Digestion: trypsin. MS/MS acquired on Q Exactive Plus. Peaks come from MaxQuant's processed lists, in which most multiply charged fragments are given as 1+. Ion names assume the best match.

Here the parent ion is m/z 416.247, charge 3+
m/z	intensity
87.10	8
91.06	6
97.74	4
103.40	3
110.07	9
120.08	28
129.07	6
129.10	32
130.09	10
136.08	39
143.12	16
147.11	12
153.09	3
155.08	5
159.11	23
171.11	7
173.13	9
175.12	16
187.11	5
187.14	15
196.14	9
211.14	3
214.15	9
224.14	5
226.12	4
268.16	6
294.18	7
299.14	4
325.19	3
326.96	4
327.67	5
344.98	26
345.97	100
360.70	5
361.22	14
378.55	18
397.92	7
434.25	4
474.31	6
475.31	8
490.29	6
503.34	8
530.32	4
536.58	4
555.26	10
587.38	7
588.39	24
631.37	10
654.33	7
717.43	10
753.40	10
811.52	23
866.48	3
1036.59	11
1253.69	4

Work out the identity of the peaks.
175.12 = y(1), 555.26 = y(4), 654.33 = y(5), 327.67 = y(5)++, 753.40 = y(6), 866.48 = y(7), 490.29 = y(8)++, 1036.59 = y(9), 378.55 = y(10)+++, 211.14 = b(2), 268.16 = b(3), 811.52 = b(8)-H2O, 110.07 = imm H

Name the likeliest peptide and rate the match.
LPGIIVVHENR [0.99]